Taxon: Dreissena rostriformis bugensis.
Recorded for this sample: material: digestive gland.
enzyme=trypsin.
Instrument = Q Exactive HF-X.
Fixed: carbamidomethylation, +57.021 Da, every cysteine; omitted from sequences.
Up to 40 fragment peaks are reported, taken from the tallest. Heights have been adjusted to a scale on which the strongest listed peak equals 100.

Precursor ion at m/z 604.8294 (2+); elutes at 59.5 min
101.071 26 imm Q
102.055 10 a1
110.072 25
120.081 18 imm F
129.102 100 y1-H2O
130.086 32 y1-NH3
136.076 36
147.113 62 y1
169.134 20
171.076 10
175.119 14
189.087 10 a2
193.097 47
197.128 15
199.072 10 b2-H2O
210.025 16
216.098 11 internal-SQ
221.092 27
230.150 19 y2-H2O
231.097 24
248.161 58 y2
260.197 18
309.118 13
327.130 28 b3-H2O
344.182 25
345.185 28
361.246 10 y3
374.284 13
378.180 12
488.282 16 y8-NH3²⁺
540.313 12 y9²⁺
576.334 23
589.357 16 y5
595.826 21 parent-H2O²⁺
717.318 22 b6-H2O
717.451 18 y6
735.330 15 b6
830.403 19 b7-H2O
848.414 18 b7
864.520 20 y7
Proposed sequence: ESQFKDIITK (prob. 99%)
Mods: none
Chemical formula: C54H89N13O18
Calculated monoisotopic mass: 1207.6449 Da
Bond coverage: 8 of 9
Protein match: Clathrin heavy chain (DPMN_010657, A0A9D4N2J7)
Observed mass: 1207.644 Da